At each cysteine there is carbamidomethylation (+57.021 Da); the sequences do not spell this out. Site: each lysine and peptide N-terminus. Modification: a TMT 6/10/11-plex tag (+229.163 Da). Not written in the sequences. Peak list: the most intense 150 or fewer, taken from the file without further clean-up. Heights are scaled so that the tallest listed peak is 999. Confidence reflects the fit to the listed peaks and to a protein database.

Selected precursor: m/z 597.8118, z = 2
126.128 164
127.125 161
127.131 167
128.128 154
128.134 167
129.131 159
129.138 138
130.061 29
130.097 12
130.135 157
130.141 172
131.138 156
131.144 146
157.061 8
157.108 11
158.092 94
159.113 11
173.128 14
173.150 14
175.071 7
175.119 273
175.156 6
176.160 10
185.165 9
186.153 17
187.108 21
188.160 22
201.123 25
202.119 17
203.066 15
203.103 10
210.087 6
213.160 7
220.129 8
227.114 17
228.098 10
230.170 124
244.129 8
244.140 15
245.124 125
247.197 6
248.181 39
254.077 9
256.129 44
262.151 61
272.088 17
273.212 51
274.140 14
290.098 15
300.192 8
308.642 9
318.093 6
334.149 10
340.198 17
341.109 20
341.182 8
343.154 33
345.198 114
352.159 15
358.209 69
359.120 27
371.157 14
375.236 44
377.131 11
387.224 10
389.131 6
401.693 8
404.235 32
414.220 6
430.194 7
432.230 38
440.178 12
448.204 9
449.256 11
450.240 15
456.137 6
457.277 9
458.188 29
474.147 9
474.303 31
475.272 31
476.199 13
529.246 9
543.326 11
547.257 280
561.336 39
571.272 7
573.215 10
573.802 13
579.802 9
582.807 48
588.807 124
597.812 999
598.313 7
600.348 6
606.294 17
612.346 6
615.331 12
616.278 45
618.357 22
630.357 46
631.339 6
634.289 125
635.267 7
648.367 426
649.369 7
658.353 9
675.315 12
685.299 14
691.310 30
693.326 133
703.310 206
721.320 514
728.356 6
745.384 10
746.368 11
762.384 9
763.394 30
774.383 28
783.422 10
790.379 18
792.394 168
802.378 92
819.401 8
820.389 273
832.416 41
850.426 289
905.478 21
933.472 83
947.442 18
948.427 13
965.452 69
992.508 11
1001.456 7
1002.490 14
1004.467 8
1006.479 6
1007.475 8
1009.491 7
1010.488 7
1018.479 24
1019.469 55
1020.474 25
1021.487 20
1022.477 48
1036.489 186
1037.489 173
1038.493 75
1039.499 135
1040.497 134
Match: DSDSSVLSR
Conf.: confident
Intensity explained: 79%; Cleavages seen: 8 of 8; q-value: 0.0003; From protein: TSC22 domain family, member 2 (Tsc22d2, D3ZDW3); Residues: 176-184; Protein's organism: Rattus norvegicus
Peak labels: reporter 126.13 | reporter 127.13 | reporter 127.13 | reporter 128.13 | reporter 128.13 | reporter 129.13 | reporter 129.14 | reporter 130.14 | reporter 130.14 | reporter 131.14 | reporter 131.14 | internal-SS-18 157.06 | y1-18 157.11 | y1-17 158.09 | internal-SV-28 159.11 | internal-LS-28 173.13 | internal-SS 175.07 | y1 175.12 | internal-VL-28 185.17 | internal-SV 187.11 | internal-LS 201.12 | internal-SD 203.07 | internal-VL 213.16 | cleaved tag 230.17 | y2-18 244.14 | y2-17 245.12 | internal-SSV-18 256.13 | y2 262.15 | internal-SDS-18 272.09 | internal-SSV 274.14 | internal-SDS 290.10 | internal-SVL 300.19 | b1 345.20 | y3-17 358.21 | y3 375.24 | internal-SDSS 377.13 | internal-SSVL 387.22 | a2 404.24 | b2-18 414.22 | b2 432.23 | y4-17 457.28 | y4 474.30 | b3-18 529.25 | y5-18 543.33 | b3 547.26 | y5 561.34 | precursor-18^2 588.81 | precursor^2 597.81 | precursor^2 13C 598.31 | a4 606.29 | b4-18 616.28 | y6-18 630.36 | y6-17 631.34 | b4 634.29 | y6 648.37 | y6 13C 649.37 | a5 693.33 | b5-18 703.31 | b5 721.32 | y7-18 745.38 | y7-17 746.37 | y7 763.39 | a6 792.39 | b6-18 802.38 | b6 820.39 | y8-18 832.42 | y8 850.43 | a7 905.48 | b7 933.47 | b8-18 1002.49

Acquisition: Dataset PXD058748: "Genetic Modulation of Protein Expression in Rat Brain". Source species: Rattus norvegicus. Sample conditions: material: whole brain. Enzyme: trypsin. These are HCD spectra acquired on Orbitrap Fusion.